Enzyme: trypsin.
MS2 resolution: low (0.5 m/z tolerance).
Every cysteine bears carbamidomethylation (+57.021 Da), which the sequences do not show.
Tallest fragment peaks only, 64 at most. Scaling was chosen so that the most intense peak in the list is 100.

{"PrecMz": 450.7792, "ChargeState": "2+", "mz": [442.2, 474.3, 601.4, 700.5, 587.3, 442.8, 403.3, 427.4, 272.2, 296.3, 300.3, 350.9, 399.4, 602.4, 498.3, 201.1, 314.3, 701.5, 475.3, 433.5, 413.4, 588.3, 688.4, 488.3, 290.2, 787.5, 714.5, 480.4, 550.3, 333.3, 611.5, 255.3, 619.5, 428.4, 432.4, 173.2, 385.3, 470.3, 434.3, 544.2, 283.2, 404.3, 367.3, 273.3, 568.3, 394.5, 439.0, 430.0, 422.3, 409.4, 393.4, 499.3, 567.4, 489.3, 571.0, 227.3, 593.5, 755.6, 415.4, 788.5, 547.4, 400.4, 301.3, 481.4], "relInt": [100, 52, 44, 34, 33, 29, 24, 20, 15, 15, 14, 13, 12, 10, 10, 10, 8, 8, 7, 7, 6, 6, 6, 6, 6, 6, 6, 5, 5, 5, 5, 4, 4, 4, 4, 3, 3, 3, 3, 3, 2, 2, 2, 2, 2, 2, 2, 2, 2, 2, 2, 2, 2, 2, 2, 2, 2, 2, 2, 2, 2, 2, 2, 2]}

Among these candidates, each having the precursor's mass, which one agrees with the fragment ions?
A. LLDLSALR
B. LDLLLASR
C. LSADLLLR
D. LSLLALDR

D, sequence LSLLALDR. In terms of matched b and y ions, the counts are 3 for A, 4 for B, 6 for C and 13 for D.

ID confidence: near certain
Peak identities: a2 173.2 | b2 201.1 | y2-H2O 272.2 | y2 290.2 | b3-H2O 296.3 | b3 314.3 | y6++ 350.9 | a4 399.4 | y3 403.3 | y3 13C 404.3 | b4 427.4 | b4 13C 428.4 | p-H2O++ 442.2 | a5 470.3 | y4 474.3 | y4 13C 475.3 | b5-H2O 480.4 | b5-H2O 13C 481.4 | b5 498.3 | b5 13C 499.3 | y5 587.3 | y5 13C 588.3 | b6 611.5 | y6 700.5 | y6 13C 701.5 | y7 787.5 | y7 13C 788.5